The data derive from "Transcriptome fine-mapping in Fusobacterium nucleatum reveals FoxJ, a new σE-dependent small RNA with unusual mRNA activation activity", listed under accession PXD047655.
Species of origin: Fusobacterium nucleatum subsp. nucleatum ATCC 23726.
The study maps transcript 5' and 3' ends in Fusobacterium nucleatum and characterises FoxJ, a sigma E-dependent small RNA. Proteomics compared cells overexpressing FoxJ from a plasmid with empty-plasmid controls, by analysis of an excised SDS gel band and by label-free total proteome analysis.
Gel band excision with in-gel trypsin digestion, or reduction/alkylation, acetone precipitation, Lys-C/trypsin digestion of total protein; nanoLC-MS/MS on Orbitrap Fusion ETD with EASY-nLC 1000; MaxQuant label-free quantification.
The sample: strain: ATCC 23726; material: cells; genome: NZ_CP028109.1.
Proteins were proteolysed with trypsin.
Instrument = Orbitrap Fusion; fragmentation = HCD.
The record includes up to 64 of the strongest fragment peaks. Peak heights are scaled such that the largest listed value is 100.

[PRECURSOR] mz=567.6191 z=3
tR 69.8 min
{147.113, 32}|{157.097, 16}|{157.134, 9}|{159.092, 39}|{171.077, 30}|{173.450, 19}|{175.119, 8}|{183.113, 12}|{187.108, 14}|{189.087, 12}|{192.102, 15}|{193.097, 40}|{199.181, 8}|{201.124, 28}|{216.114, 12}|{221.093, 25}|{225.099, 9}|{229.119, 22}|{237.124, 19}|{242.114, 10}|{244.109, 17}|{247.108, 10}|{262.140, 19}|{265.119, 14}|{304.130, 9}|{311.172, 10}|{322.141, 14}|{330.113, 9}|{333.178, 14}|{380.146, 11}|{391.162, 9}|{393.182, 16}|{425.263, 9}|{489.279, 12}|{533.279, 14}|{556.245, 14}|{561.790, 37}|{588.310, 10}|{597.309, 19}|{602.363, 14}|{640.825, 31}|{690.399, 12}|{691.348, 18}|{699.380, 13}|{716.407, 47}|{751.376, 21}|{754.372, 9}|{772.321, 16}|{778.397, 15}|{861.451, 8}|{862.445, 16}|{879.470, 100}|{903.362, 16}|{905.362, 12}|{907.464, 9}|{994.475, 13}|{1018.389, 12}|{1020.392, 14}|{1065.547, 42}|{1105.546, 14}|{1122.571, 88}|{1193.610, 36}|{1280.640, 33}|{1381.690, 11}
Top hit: VGYTSAGWYNLRGEK (very strong, 99%)
PTMs: none
Elemental formula: C77H113N21O23
Calculated mass: 1699.8318 Da
Precursor error: +2.1 ppm
Share of listed intensity explained: 67%
Bonds covered: 12 of 14
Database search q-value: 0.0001
Protein match: Autotransporter beta-domain protein (HMPREF0397_1159, D5RD74)
Location: 2277-2291
Precursor neutral mass: 1699.835 Da
Assigned peaks:
* 147.113 = y1
* 157.097 = b2
* 159.092 = Imm-W
* 171.077 = internal TS-18
* 189.087 = internal TS
* 193.097 = internal GY-28
* 216.114 = internal GW-28
* 221.093 = internal GY
* 237.124 = internal YT-28
* 244.109 = internal GW
* 247.108 = internal YT-18
* 265.119 = internal YT
* 304.130 = internal GYT-18
* 322.141 = internal GYT
* 333.178 = y3
* 489.279 = y4
* 533.279 = y8^2+
* 561.790 = y9^2+
* 597.309 = y10^2+
* 602.363 = y5
* 640.825 = y11^2+
* 691.348 = y12^2+
* 699.380 = y6-17
* 716.407 = y6
* 862.445 = y7-17
* 879.470 = y7
* 1065.547 = y8
* 1105.546 = y9-17
* 1122.571 = y9
* 1193.610 = y10
* 1280.640 = y11
* 1381.690 = y12
Another precursor seems to contribute: IDMSEYMDK, 2+, precursor 566.24. Ions: b2 229.119, y2 262.140, y3 393.182, y4 556.245, y6 772.321, y7 903.362, y8 1018.389